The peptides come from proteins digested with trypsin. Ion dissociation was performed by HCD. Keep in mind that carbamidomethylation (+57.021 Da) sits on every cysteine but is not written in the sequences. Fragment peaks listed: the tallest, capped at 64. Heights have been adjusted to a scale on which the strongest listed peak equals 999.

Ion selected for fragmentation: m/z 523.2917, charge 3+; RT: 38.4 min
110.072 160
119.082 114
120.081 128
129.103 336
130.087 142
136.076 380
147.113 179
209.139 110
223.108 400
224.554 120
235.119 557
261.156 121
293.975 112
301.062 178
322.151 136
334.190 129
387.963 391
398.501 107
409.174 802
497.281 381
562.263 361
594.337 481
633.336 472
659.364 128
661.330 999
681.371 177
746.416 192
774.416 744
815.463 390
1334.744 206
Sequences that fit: {"ERFT[Formyl]VLISPHVNK": 0.65, "[Formyl]-ERFTVLISPHVNK": 0.10}
Precursor neutral mass: 1566.853 Da
Matched peaks under the best match:
imm. H 110.072
imm. F 120.081
y1-H2O 129.103
y1-NH3 130.087
y1 147.113
PH internal 235.119
y2 261.156
SPH internal 322.151
PHV internal 334.190
y4 497.281
b4 562.263
y5 594.337
a5 633.336
b5 661.330
y6 681.371
a6 746.416
b6 774.416